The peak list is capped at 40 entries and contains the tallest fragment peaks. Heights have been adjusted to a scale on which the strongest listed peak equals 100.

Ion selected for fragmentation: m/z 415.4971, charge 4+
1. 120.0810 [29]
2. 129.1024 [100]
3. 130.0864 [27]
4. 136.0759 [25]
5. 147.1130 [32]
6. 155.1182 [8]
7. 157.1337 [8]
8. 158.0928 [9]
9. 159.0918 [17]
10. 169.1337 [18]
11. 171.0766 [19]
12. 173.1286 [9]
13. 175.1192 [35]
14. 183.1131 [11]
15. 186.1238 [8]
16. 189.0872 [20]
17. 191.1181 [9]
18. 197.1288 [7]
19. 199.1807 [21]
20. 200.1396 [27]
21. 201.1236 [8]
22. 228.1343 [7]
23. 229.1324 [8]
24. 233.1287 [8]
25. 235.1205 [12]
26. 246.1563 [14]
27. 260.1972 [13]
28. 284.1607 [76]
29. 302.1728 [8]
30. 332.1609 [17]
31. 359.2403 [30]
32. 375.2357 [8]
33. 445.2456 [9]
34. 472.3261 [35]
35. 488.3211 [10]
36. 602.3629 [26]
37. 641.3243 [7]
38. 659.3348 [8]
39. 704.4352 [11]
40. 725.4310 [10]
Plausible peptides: {"TGKPVSWAKPYAIIK": "low"}
Measured neutral mass: 1657.959 Da
Peak annotations: 129.1024: y1-H2O; 130.0864: y1-NH3; 136.0759: immonium Y; 147.1130: y1; 159.0918: immonium W; 260.1972: y2; 704.4352: y6

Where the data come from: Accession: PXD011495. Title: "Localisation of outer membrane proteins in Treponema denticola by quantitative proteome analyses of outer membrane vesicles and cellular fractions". In terms of species, the sample is from Treponema denticola ATCC 35405. Conditions of this sample: strain: ATCC 35405. Protein digestion was performed with trypsin. MS/MS on Q Exactive, fragmentation by HCD.